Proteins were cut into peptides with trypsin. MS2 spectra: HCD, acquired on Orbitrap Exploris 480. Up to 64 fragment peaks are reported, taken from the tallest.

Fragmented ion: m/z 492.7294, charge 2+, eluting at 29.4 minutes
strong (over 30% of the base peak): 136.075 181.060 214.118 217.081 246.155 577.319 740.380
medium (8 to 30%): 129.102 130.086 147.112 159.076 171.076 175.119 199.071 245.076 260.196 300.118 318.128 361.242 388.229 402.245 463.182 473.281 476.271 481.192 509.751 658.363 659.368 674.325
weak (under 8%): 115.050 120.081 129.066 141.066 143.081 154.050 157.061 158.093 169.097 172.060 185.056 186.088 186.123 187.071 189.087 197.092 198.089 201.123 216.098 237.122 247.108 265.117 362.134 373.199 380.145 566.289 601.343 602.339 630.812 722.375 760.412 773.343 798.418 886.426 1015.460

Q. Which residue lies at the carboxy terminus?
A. Lysine [K].

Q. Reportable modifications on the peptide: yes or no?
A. No, there is none to report.

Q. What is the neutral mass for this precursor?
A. 983.444 Da, where the mass equals 2 times (m/z − 1.00728).

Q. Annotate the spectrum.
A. 147.112 -> y1+; 260.196 -> y2+; 361.242 -> y3+; 476.271 -> y4+; 577.319 -> y5+; 740.380 -> y6+; 245.076 -> b2+; 129.102 -> y1-H2O+; 130.086 -> y1-NH3+; 722.375 -> y6-H2O+; 217.081 -> a2+; 380.145 -> a3+; 300.118 -> int(TDT-H2O); 318.128 -> int(TDT); 481.192 -> int(YTDT); 136.075 -> imm Y

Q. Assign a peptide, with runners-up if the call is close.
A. DEYTDTIK
Match confidence: very high, 99%